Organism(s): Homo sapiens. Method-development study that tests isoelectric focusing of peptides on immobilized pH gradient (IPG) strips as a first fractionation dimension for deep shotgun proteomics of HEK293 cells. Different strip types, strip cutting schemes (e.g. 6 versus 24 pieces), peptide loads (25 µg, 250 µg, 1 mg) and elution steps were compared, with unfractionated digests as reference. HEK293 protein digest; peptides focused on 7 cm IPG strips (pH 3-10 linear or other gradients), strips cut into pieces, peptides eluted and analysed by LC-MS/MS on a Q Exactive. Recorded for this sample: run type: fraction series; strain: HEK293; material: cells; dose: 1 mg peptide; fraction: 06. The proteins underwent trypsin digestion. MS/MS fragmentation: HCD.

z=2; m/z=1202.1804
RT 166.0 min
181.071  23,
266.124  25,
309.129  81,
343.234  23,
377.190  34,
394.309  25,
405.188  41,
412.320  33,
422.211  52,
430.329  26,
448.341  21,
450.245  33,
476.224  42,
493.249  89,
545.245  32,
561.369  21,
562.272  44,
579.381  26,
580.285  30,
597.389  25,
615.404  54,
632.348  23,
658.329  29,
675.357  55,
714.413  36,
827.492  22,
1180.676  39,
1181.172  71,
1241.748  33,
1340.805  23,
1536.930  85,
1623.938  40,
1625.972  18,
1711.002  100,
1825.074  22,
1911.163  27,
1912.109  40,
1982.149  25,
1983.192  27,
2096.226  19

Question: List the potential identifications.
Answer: (carb)-HQLASISSPVVTSLLINLGSPVK (near certain, 99%)

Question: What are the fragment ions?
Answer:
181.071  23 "b1",
266.124  25 "unassigned",
309.129  81 "b2",
343.234  23 "y3",
377.190  34 "unassigned",
394.309  25 "unassigned",
405.188  41 "b3-NH3",
412.320  33 "unassigned",
422.211  52 "b3",
430.329  26 "unassigned",
448.341  21 "unassigned",
450.245  33 "unassigned",
476.224  42 "b4-NH3",
493.249  89 "b4",
545.245  32 "unassigned",
561.369  21 "unassigned",
562.272  44 "b5-H2O",
579.381  26 "unassigned",
580.285  30 "b5",
597.389  25 "unassigned",
615.404  54 "unassigned",
632.348  23 "b12²⁺",
658.329  29 "unassigned",
675.357  55 "b6-H2O",
714.413  36 "y7",
827.492  22 "y8",
1180.676  39 "unassigned",
1181.172  71 "unassigned",
1241.748  33 "y12",
1340.805  23 "y13",
1536.930  85 "y15",
1623.938  40 "y16",
1625.972  18 "unassigned",
1711.002  100 "y17",
1825.074  22 "unassigned",
1911.163  27 "unassigned",
1912.109  40 "unassigned",
1982.149  25 "y20",
1983.192  27 "unassigned",
2096.226  19 "unassigned"

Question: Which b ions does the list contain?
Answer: b1, b2, b3, b4, b5 and b12.

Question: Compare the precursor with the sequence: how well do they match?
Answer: Calculated m/z: 1202.1839; error: -2.9 ppm.

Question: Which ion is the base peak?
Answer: m/z 1711.002 is due to y17, that is, the last 17 residues (SSPVVTSLLINLGSPVK), charge 1+.

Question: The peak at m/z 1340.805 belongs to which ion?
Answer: The ion y13 gives the peak at m/z 1340.805; it corresponds to the last 13 residues (VTSLLINLGSPVK), charge 1+.